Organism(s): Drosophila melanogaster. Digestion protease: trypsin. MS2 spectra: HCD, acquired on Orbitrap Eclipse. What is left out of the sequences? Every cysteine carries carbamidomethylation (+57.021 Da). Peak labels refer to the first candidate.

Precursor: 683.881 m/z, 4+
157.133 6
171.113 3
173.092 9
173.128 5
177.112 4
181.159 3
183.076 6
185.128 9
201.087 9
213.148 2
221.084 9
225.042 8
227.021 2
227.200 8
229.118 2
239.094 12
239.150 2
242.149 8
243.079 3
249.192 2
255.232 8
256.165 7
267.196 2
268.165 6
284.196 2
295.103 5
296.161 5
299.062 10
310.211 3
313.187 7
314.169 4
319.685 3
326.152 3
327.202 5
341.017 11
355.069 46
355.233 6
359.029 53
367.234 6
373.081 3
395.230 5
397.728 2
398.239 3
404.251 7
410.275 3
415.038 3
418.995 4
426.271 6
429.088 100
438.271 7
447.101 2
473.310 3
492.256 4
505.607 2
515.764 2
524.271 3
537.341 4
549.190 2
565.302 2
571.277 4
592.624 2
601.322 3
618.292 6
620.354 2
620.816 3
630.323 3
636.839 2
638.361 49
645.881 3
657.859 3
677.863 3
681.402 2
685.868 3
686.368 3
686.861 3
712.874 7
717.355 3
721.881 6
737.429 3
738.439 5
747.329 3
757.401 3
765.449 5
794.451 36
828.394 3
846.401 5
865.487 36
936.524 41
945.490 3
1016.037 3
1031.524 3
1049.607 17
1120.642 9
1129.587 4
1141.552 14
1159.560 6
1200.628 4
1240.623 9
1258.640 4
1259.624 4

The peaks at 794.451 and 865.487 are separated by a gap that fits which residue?
The spacing comes out at 71.036. That corresponds to alanine (A), residue mass 71.037.

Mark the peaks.
404.25 (y4) | 638.36 (y6 +PH) | 319.69 (y6++) | 737.43 (y7 +V) | 794.45 (y8 +G) | 397.73 (y8++) | 865.49 (y9 +A) | 936.52 (y10 +A) | 1049.61 (y11 +L) | 1120.64 (y12 +A) | 645.88 (y14++ +AV) | 681.40 (y15++ +A) | 201.09 (b2 +EA) | 314.17 (b3 +I) | 1159.56 (b10) | 1258.64 (b11 +V) | 686.37 (b12++ +L) | 721.88 (b13++ +A) | 757.40 (b14++ +A) | 620.35 (y6-H2O) | 183.08 (b2-H2O) | 296.16 (b3-H2O) | 395.23 (b4-H2O) | 524.27 (b5-H2O) | 765.45 (b7-H2O) | 1141.55 (b10-H2O) | 571.28 (b10-H2O++) | 1240.62 (b11-H2O) | 620.82 (b11-H2O++) | 712.87 (b13-H2O++) | 173.09 (a2) | 242.15 (internal-AAV) | 256.17 (internal-LAA) | 284.20 (internal-AIV) | 313.19 (internal-AAVA) | 327.20 (internal-ALAA) | 355.23 (internal-VLAA) | 492.26 (internal-PHSGL)

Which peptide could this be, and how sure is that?
EAIVEKICTDVLAAVALAAGVPHSGLK
Chance of being right: 99%

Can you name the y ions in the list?
y4, y6, y7, y8, y9, y10, y11, y12, y14 and y15.

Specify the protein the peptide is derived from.
Proteasome-associated protein ECM29 homolog (CG8858, Q9V677), residues 1799 to 1825.

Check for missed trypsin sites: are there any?
The sequence shows 1: after K6.